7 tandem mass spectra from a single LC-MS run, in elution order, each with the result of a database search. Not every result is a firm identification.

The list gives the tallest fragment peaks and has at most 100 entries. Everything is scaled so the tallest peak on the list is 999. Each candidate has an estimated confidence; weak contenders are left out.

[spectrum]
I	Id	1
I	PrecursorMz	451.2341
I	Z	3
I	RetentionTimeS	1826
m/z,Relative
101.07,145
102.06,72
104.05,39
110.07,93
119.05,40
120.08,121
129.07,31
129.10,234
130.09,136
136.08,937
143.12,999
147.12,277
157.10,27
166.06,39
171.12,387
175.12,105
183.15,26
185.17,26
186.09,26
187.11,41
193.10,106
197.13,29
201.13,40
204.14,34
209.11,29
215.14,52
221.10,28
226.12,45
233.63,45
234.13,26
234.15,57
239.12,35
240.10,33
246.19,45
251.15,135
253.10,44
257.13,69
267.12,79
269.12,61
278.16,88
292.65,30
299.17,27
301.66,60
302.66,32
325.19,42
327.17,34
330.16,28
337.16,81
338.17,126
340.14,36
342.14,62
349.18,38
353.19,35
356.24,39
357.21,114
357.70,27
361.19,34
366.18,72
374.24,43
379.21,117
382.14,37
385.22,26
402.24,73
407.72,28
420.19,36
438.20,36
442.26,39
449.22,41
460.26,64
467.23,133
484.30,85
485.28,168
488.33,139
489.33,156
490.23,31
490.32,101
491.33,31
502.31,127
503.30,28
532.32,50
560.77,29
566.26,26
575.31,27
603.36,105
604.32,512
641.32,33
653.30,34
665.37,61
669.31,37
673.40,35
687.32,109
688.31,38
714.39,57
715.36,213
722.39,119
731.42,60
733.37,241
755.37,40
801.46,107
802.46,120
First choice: LHDTYGYQQVK (confident)
Formula: C61H90N16O19 | Error: +17.5 ppm | Explained intensity: 34% | Observed mass: 1350.680 Da
Annotation: [(101.07, "Imm-Q"), (110.07, "Imm-H"), (129.10, "y1-H2O"), (130.09, "y1-NH3"), (136.08, "Imm-Y"), (147.12, "y1"), (246.19, "y2"), (251.15, "b2"), (353.19, "y6-NH3++"), (357.21, "y3-NH3"), (366.18, "b3"), (374.24, "y3"), (420.19, "internal YQQ"), (449.22, "b4-H2O"), (467.23, "b4"), (484.30, "y4-H2O"), (485.28, "y4-NH3"), (502.31, "y4"), (665.37, "y5"), (669.31, "b6-H2O"), (687.32, "b6"), (722.39, "y6")]

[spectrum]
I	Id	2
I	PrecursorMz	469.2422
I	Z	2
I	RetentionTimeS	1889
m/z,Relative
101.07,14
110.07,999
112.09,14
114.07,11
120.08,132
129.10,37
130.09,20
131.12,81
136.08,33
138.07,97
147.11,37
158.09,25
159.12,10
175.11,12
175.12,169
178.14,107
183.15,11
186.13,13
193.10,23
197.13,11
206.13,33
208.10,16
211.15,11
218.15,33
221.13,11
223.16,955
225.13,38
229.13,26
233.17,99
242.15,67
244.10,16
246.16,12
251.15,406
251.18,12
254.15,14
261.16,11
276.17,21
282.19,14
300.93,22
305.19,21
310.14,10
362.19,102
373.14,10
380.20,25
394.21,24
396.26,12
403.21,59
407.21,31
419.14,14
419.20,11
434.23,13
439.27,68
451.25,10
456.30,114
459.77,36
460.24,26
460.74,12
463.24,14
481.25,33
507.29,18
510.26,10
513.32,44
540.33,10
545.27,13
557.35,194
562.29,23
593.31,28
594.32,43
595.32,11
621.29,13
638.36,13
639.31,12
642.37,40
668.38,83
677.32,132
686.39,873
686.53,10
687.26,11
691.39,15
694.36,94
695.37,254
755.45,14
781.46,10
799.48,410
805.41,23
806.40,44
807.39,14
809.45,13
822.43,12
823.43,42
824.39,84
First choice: LFDQESAK (probable)
Formula: C41H64N10O15 | Error: +15.5 ppm | Explained intensity: 10% | Observed mass: 936.470 Da
Annotation: [(101.07, "Imm-Q"), (120.08, "Imm-F"), (129.10, "y1-H2O"), (130.09, "y1-NH3"), (147.11, "y1"), (218.15, "y2"), (233.17, "a2"), (261.16, "b2"), (305.19, "y3"), (434.23, "y4"), (545.27, "y5-NH3"), (562.29, "y5"), (677.32, "y6"), (824.39, "y7")]
Likely also present: HIETPLAR (2+, m/z 468.77): y1 175.12, y2 246.16, b2 251.15, b3 380.20, y4 456.30, b4 481.25, y5 557.35, y6 686.39, b6 691.39, y7 799.48

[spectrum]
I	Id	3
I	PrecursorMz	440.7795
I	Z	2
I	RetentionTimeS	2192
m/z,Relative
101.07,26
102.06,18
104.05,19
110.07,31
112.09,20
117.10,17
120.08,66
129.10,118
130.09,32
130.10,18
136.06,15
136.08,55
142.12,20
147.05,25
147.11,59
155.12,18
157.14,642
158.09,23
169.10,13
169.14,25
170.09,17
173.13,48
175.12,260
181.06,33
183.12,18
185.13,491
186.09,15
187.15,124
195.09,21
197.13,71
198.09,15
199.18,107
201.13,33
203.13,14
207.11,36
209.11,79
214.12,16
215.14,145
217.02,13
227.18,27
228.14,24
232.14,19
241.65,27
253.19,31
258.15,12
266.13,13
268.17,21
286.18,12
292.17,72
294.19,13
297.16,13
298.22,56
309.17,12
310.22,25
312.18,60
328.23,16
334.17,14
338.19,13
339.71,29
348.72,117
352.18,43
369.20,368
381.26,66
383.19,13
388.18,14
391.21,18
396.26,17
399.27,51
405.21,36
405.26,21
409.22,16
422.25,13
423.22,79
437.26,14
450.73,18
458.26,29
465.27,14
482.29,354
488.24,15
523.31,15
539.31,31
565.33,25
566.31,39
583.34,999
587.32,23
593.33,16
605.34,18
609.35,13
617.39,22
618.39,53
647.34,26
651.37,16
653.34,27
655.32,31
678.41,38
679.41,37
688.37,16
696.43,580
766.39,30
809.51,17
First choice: ALITIGHR (confident)
Formula: C39H69N13O10 | Error: +17.5 ppm | Explained intensity: 75% | Observed mass: 879.544 Da
Annotation: [(110.07, "Imm-H"), (112.09, "Imm-R-NH3"), (157.14, "a2"), (158.09, "y1-NH3"), (175.12, "y1"), (185.13, "b2"), (187.15, "internal IT-CO"), (195.09, "internal GH"), (197.13, "internal IT-H2O"), (199.18, "internal LI-CO"), (215.14, "internal IT"), (227.18, "internal LI"), (241.65, "y4++"), (292.17, "y5++"), (298.22, "b3"), (310.22, "internal LIT-H2O"), (312.18, "y2"), (328.23, "internal LIT"), (339.71, "y6-H2O++"), (348.72, "y6++"), (352.18, "y3-NH3"), (369.20, "y3"), (381.26, "b4-H2O"), (396.26, "y7-H2O++"), (399.27, "b4"), (405.26, "y7++"), (409.22, "internal TIGH"), (465.27, "y4-NH3"), (482.29, "y4"), (565.33, "y5-H2O"), (566.31, "y5-NH3"), (583.34, "y5"), (678.41, "y6-H2O"), (679.41, "y6-NH3"), (696.43, "y6"), (809.51, "y7")]

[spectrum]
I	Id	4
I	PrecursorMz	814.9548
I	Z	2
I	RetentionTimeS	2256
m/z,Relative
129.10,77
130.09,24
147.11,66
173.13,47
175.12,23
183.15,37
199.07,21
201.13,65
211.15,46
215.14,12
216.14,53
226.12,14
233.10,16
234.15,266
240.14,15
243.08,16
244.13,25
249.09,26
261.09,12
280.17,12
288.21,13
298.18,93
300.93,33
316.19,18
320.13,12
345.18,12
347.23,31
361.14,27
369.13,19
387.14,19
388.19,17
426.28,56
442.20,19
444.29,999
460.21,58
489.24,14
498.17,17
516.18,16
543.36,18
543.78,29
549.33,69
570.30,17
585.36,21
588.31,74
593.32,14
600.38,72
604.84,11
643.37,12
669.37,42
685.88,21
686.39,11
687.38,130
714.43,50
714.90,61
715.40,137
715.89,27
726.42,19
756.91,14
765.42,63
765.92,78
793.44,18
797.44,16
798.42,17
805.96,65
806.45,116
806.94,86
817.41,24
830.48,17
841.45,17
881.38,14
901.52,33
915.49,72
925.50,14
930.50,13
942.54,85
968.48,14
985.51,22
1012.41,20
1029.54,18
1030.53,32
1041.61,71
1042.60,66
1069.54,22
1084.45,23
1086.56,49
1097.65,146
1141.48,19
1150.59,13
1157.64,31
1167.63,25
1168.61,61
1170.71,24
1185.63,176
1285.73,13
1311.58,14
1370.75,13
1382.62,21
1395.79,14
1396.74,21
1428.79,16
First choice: VTGSDKVEVNGVPLSK (confident)
Formula: C70H121N19O25 | Error: +10.4 ppm | Explained intensity: 72% | Observed mass: 1627.895 Da
Annotation: [(129.10, "y1-H2O"), (130.09, "y1-NH3"), (147.11, "y1"), (173.13, "a2"), (183.15, "internal PL-CO"), (201.13, "b2"), (211.15, "internal PL"), (216.14, "y2-H2O"), (234.15, "y2"), (240.14, "b3-H2O"), (244.13, "internal DK"), (280.17, "internal PLS-H2O"), (298.18, "internal PLS"), (345.18, "b4"), (347.23, "y3"), (361.14, "internal TGSD"), (388.19, "internal GSDK"), (426.28, "y4-H2O"), (442.20, "b5-H2O"), (444.29, "y4"), (460.21, "b5"), (543.36, "y5"), (543.78, "b11++"), (570.30, "b6-H2O"), (585.36, "y11++"), (588.31, "b6"), (593.32, "b12++"), (600.38, "y6"), (669.37, "b7-H2O"), (686.39, "y13++"), (687.38, "b7"), (714.43, "y7"), (714.90, "y14++"), (756.91, "y15-NH3++"), (765.42, "y15++"), (765.92, "y15++ isotope"), (798.42, "b8-H2O"), (805.96, "parent-H2O++"), (806.45, "parent-NH3++"), (915.49, "b9"), (942.54, "y9"), (1029.54, "b10"), (1041.61, "y10"), (1069.54, "b11-NH3"), (1086.56, "b11"), (1157.64, "a12"), (1168.61, "b12-NH3"), (1185.63, "b12"), (1428.79, "y14")]

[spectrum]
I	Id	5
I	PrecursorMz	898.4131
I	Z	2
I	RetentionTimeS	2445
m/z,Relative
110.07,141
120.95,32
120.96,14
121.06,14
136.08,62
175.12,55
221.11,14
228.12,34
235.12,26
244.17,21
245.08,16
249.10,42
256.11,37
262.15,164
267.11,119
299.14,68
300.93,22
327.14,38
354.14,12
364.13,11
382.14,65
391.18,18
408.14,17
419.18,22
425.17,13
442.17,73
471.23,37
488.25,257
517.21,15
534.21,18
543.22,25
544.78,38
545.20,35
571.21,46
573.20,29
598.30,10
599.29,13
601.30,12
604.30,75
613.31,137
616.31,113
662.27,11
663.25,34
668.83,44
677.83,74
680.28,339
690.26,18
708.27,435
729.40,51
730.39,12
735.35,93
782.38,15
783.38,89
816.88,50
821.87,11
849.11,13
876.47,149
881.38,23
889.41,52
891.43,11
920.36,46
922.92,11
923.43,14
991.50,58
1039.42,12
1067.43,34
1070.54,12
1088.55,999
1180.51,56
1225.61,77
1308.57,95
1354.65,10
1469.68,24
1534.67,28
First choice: YYDEHPDFIQPESR (confident)
Formula: C81H110N20O27 | Error: +14.9 ppm | Explained intensity: 89% | Observed mass: 1794.812 Da
Annotation: [(110.07, "Imm-H"), (136.08, "Imm-Y"), (175.12, "y1"), (235.12, "internal HP"), (245.08, "internal DE"), (249.10, "internal EH-H2O"), (262.15, "y2"), (267.11, "internal EH"), (299.14, "a2"), (327.14, "b2"), (364.13, "internal DEH-H2O"), (382.14, "internal DEH"), (408.14, "internal YDE"), (442.17, "b3"), (471.23, "y4-NH3"), (488.25, "y4"), (543.22, "a4"), (544.78, "y9++"), (545.20, "internal YDEH"), (571.21, "b4"), (598.30, "y5-H2O"), (599.29, "y5-NH3"), (601.30, "internal PDFIQ"), (604.30, "y10-H2O++"), (613.31, "y10++"), (616.31, "y5"), (668.83, "y11-H2O++"), (677.83, "y11++"), (680.28, "a5"), (690.26, "b5-H2O"), (708.27, "b5"), (729.40, "y6"), (735.35, "y12++"), (816.88, "y13++"), (876.47, "y7"), (889.41, "parent-H2O++"), (920.36, "b7"), (991.50, "y8"), (1067.43, "b8"), (1070.54, "y9-H2O"), (1088.55, "y9"), (1180.51, "b9"), (1225.61, "y10"), (1308.57, "b10"), (1354.65, "y11"), (1469.68, "y12"), (1534.67, "b12")]

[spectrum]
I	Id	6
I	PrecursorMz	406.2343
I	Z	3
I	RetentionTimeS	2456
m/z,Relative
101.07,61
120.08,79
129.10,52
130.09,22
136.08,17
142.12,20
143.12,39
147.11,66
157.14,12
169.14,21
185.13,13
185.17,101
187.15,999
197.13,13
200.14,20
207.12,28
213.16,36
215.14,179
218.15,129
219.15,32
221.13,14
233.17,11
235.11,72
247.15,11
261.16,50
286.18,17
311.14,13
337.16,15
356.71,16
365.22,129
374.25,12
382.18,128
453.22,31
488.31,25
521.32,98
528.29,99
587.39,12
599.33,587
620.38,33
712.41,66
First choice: TFLLHGVTGSGK (possible)
Observed mass: 1215.681 Da
Annotation: [(120.08, "Imm-F"), (130.09, "y1-NH3"), (147.11, "y1"), (221.13, "a2")]

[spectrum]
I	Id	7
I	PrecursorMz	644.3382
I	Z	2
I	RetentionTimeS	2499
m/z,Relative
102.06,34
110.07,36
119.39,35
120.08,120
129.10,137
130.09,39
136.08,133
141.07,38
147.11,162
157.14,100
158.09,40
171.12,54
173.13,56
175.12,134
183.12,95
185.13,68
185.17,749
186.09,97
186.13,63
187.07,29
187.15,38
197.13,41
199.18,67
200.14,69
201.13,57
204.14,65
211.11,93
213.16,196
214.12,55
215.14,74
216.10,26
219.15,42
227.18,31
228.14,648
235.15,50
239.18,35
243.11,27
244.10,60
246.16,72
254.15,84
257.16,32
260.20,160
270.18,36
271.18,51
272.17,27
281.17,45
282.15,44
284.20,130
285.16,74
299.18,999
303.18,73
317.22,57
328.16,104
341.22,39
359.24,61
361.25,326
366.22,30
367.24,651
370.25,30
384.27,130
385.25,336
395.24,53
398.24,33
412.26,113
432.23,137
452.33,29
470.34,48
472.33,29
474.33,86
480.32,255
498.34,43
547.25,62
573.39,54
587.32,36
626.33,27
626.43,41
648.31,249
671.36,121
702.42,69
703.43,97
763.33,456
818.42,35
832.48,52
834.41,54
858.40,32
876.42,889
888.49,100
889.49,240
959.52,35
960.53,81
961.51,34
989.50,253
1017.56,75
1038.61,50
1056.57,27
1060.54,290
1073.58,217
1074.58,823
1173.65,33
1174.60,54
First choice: LNAILDTDEGAR (confident)
Formula: C53H90N16O21 | Error: +11.8 ppm | Explained intensity: 39% | Observed mass: 1286.662 Da
Annotation: [(102.06, "Imm-E"), (158.09, "y1-NH3"), (175.12, "y1"), (200.14, "a2"), (211.11, "b2-NH3"), (228.14, "b2"), (246.16, "y2"), (271.18, "a3"), (281.17, "b3-H2O"), (282.15, "b3-NH3"), (299.18, "b3"), (303.18, "y3"), (384.27, "a4"), (395.24, "b4-NH3"), (412.26, "b4"), (432.23, "y4"), (547.25, "y5"), (648.31, "y6"), (763.33, "y7"), (858.40, "y8-H2O"), (876.42, "y8"), (989.50, "y9"), (1060.54, "y10"), (1174.60, "y11")]
Likely also present: LVGGAGEETIIAR (2+, m/z 643.37): b2 213.16, b3 270.18, y3 359.24, b5 398.24, y4 472.33, y6 702.42, y8 888.49, y11 1073.58

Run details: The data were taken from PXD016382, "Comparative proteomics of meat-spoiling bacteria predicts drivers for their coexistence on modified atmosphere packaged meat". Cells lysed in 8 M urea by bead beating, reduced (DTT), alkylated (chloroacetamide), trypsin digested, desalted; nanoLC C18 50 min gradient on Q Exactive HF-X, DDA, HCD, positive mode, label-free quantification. Conditions of this sample: material: bacterial cells; medium: meat simulation medium; time: exponential growth phase. Enzymatic digestion was performed using trypsin. The spectra come from Q Exactive HF-X, and fragmentation was by HCD.